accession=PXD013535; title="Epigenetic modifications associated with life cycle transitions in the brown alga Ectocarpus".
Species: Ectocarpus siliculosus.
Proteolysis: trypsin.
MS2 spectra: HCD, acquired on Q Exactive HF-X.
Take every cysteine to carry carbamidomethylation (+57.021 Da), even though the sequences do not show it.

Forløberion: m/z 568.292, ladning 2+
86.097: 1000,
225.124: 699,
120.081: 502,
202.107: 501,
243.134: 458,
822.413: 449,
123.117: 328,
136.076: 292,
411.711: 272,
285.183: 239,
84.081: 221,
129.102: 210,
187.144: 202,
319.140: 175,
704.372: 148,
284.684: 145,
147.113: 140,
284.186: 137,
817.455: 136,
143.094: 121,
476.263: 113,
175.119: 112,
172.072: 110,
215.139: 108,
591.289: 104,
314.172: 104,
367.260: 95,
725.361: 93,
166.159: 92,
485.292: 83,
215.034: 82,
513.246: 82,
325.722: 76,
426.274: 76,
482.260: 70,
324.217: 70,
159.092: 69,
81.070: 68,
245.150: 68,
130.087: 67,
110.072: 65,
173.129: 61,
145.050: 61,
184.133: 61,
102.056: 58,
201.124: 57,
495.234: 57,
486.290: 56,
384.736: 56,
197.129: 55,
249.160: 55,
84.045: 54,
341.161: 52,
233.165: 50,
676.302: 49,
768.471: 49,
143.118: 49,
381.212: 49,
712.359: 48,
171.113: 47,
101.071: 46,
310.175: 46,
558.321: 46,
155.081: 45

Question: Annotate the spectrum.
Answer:
* 147.11 = y1
* 310.18 = y2
* 381.21 = y3
* 482.26 = y4
* 725.36 = y6
* 822.41 = y7
* 411.71 = y7++
* 243.13 = b2
* 314.17 = b3
* 129.10 = y1-H2O
* 130.09 = y1-NH3
* 225.12 = b2-H2O
* 102.06 = a1
* 215.14 = a2
* 155.08 = internal PG
* 341.16 = internal PGW
* 513.25 = internal PGWTA
* 84.08 = imm(K-NH3)
* 86.10 = imm(L/I)
* 136.08 = imm(Y)
* 159.09 = imm(W)

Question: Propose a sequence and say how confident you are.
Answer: (ac)-SLAPGWTAYK
Chance of being right: 99%

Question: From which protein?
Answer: WW domain-containing protein (Esi_0264_0022, D8LJS0), residues 2 to 11.

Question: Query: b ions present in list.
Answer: b2 and b3.

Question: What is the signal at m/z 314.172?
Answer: The signal at m/z 314.172 is annotated b3: the first 3 residues (SLA), charge 1+.